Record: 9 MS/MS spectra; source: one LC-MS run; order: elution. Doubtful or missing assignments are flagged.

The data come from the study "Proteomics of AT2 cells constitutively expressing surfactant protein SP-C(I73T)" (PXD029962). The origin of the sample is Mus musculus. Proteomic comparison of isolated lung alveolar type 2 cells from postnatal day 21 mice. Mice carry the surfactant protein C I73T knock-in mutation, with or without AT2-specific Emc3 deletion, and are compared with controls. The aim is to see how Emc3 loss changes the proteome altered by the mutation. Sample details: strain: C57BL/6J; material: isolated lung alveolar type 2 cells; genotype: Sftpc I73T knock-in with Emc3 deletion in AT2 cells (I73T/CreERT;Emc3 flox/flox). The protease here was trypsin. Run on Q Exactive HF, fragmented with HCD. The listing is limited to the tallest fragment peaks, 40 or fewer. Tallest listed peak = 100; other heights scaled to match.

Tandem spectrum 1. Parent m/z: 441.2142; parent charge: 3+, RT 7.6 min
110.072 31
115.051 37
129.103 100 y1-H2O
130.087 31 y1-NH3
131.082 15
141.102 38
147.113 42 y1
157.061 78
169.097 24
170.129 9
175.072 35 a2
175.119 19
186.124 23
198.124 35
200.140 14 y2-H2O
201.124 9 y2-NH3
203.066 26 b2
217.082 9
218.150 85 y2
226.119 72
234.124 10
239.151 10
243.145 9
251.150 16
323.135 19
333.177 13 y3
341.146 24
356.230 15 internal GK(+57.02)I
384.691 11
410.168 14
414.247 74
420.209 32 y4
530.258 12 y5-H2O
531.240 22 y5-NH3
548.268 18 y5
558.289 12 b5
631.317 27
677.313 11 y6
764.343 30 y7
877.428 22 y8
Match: SDGK(+57.02)ISEQSDAK (confidence 60%); else (+57.02)-SDGKISEQSDAK (confidence 10%)

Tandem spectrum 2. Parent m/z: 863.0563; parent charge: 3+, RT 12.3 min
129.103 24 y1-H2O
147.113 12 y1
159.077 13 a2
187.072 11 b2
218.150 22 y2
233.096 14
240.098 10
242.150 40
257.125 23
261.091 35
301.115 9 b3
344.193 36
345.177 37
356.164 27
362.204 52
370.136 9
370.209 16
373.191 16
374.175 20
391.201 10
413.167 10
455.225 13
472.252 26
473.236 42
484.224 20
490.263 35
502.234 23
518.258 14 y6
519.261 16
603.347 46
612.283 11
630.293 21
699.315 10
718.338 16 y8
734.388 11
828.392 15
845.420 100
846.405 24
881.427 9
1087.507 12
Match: DANNPAEN(+0.98)GDAKTDQAQKAEGAGDAK (confidence 25%); else DANN(+0.98)PAENGDAKTDQAQKAEGAGDAK (confidence 5%); else DANNPAENGDAKTDQAQ(+0.98)KAEGAGDAK (confidence 5%); else DANNPAENGDAKTDQ(+0.98)AQKAEGAGDAK (confidence 5%)

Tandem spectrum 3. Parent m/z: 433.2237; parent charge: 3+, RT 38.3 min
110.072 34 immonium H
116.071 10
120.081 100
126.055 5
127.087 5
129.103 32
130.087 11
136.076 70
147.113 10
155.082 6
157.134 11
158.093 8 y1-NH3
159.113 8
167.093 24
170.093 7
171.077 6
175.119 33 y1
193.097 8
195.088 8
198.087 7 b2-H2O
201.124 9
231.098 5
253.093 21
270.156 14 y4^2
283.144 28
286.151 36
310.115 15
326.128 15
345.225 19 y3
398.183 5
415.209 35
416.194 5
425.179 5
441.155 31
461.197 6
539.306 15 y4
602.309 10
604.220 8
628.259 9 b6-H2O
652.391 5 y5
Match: QSVESDIH(+57.02)GLR (confidence 40%)

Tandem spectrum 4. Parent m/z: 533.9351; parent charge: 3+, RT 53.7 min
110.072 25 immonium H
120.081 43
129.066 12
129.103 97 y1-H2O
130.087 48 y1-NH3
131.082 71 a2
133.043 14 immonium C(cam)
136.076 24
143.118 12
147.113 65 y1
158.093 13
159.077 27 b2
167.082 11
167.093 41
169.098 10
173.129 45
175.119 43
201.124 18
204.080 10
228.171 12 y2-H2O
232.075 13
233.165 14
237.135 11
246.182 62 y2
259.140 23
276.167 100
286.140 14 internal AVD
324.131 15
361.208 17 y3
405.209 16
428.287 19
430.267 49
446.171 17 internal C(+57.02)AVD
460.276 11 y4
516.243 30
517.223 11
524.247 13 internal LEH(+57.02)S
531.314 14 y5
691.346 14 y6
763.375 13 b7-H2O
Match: SALEH(+57.02)SVQC(+57.02)AVDVK (confidence 55%); else SALE(+57.02)HSVQC(+57.02)AVDVK (confidence 10%); else (+57.02)-SALEHSVQC(+57.02)AVDVK (confidence 10%)

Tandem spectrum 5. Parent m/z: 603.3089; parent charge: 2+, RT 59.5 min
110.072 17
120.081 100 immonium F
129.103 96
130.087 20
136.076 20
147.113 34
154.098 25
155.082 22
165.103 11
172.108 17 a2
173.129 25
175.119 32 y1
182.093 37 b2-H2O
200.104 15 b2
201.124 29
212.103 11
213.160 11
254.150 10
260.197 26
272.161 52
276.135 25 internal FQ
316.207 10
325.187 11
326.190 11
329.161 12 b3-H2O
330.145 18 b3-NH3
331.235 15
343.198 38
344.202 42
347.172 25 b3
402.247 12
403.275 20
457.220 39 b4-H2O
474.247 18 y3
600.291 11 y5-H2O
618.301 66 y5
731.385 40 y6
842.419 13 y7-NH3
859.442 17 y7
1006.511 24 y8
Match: QAFQIGSP(+15.99)WR (confidence 45%); else QAFQIGSPW(+15.99)R (confidence 30%)

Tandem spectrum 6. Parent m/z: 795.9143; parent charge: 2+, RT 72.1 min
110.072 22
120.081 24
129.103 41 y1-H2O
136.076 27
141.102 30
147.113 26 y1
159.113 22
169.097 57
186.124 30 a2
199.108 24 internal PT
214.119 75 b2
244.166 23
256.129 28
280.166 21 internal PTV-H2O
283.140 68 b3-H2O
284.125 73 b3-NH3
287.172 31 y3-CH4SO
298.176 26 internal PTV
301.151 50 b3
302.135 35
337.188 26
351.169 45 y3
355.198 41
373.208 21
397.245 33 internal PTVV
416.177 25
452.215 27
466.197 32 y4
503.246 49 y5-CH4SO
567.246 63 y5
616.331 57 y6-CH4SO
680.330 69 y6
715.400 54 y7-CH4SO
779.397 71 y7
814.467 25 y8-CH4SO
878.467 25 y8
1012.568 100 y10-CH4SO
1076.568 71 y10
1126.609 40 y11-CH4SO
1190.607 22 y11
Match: VNSVNPTVVLTDM(+15.99)GK selected as M+1 (confidence 90%)
Mods: oxidation on M13
Calculated monoisotopic mass: 1588.8131 Da
Share of listed intensity explained: 75%
Species: Mus musculus

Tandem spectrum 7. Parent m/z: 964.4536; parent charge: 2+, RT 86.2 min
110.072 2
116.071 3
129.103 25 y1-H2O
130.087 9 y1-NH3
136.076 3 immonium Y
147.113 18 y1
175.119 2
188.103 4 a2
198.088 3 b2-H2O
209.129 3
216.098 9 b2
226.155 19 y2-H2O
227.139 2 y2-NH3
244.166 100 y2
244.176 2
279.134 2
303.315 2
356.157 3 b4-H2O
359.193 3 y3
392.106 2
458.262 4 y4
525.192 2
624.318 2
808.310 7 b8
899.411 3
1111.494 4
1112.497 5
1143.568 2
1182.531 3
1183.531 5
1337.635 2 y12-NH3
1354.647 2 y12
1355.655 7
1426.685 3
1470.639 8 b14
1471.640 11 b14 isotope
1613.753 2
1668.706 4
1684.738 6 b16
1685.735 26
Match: NTGTEAPDYLATVDVDPK with a sodium ion in place of a proton (+21.982 Da); the site is not settled (confidence 40%)

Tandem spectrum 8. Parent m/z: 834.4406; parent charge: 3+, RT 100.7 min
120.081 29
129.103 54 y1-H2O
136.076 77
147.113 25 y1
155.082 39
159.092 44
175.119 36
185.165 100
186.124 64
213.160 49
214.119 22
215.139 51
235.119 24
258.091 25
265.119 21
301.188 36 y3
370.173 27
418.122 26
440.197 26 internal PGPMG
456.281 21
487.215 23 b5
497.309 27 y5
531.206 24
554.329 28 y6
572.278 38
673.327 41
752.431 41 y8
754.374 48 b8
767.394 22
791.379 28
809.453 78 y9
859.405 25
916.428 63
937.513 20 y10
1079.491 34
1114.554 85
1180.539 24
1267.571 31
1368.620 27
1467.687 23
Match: GEKGDPGLPGPMGLSGLQGPTGPVGPK selected as M+1 (confidence 90%)
Mods: none
Calculated monoisotopic mass: 2499.2792 Da
Share of listed intensity explained: 27%
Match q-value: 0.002
Species: Mus musculus

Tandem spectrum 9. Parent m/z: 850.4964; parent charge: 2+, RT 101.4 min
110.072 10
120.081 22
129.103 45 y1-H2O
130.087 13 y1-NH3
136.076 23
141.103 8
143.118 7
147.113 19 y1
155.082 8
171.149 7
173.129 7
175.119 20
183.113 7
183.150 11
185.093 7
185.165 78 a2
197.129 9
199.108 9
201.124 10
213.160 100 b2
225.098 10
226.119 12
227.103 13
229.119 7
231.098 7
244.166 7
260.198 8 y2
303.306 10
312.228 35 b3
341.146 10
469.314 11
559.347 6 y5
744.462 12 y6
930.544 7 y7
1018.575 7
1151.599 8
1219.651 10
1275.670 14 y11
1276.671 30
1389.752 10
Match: IVVLGSNSWK(+57.02)EGLLK (confidence 75%)